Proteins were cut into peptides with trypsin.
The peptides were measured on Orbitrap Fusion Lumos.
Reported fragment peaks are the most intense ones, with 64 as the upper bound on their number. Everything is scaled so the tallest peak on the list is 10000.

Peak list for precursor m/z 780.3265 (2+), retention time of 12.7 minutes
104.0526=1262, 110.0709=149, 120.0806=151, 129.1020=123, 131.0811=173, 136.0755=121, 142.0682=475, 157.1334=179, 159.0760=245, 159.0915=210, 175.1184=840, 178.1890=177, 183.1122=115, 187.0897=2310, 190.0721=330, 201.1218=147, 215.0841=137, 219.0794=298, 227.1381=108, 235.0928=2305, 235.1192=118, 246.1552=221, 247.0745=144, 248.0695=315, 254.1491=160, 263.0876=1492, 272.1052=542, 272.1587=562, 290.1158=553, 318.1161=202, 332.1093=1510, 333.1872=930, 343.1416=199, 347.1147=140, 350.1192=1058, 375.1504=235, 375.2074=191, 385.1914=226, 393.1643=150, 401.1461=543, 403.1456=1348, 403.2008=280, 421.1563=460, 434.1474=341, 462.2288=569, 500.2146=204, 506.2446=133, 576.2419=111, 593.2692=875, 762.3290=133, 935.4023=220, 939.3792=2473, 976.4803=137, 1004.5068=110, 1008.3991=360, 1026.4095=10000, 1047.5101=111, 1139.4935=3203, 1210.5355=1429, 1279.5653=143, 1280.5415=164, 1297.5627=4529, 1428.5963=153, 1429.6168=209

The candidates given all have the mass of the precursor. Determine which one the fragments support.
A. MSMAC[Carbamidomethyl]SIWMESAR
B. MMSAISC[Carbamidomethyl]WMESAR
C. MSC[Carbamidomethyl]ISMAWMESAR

Which one? B, MMSAISC[Carbamidomethyl]WMESAR. In terms of matched b and y ions, the counts are 11 for A, 14 for B and 7 for C.

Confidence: high, 99%
Labelled peaks: {"y1 +R": 175.1184, "y2 +A": 246.1552, "y3 +S": 333.1872, "y4 +E": 462.2288, "y5 +M": 593.2692, "y7 +C[Carbamidomethyl]W": 939.3792, "y8 +S": 1026.4095, "y9 +I": 1139.4935, "y10 +A": 1210.5355, "y11 +S": 1297.5627, "y12 +M": 1428.5963, "b2 +MM": 263.0876, "b3 +S": 350.1192, "b4 +A": 421.1563, "y5-17": 576.2419, "y6-17": 762.3290, "y8-18": 1008.3991, "y11-17": 1280.5415, "b3-18": 332.1093, "b4-18": 403.1456, "a2": 235.0928, "a4": 393.1643, "internal-SA-28": 131.0811, "internal-SA": 159.0760, "internal-IS-18": 183.1122, "internal-IS": 201.1218, "internal-MS": 219.0794, "internal-SC[Carbamidomethyl]": 248.0695, "internal-SAI-18": 254.1491, "internal-MSA-18": 272.1052, "internal-SAI": 272.1587, "internal-MSA": 290.1158, "internal-C[Carbamidomethyl]W": 347.1147, "internal-MSAI": 403.2008, "internal-SC[Carbamidomethyl]W": 434.1474, "Imm-M": 104.0526, "Imm-W": 159.0915}